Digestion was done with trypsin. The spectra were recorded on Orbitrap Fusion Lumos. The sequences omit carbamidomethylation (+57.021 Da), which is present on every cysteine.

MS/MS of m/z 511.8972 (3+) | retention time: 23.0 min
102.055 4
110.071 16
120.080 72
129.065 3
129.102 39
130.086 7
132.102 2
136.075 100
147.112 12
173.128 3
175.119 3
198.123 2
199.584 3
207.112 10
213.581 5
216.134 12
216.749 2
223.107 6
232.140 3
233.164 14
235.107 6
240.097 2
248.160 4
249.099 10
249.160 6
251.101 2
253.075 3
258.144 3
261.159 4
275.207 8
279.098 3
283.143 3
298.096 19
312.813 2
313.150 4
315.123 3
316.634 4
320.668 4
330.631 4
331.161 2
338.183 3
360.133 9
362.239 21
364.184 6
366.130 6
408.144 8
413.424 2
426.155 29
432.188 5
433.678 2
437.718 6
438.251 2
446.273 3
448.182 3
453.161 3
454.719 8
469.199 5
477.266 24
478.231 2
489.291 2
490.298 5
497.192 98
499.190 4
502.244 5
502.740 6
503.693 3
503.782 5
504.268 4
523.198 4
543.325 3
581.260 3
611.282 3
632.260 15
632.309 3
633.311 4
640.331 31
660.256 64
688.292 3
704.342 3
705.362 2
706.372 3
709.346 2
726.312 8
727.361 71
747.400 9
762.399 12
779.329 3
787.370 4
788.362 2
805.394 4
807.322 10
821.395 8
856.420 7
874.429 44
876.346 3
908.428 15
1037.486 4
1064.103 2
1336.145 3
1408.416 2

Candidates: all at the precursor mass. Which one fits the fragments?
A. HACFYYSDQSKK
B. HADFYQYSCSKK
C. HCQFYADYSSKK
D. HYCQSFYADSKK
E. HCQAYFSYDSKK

Answer: E
Matched b and y ions per candidate: 4 for A, 3 for B, 9 for C, 4 for D and 19 for E.

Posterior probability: 0.99
Fragment ions:
ion	m/z
imm Y	136.075
b4	497.192
imm F	120.080
y6	727.361
b5	660.256
y7	874.429
y1-H2O	129.102
y5	640.331
b3	426.155
y4	477.266
y3	362.239
b2	298.096
imm H	110.071
a5	632.260
y1	147.112
internal SK	216.134
b4^2+	249.099
internal AY-CO	207.112
b6	807.322
internal CQA	360.133
b3-H2O	408.144
y2	275.207
y1-NH3	130.086
y7-H2O	856.420
internal SY-CO	223.107
internal AY	235.107
y6^2+	364.184
internal SYD	366.130
y7^2+	437.718
b3^2+	213.581
a4	469.199
internal DSK-H2O	313.150
y5^2+	320.668
y8	1037.486
internal CQAY	523.198
b5^2+	330.631
a6	779.329
internal YD	279.098
b7-H2O	876.346
internal SYDS	453.161
y6-H2O	709.346
internal DSK	331.161
b4-H2O^2+	240.097
internal SY	251.101
internal SK-H2O	198.123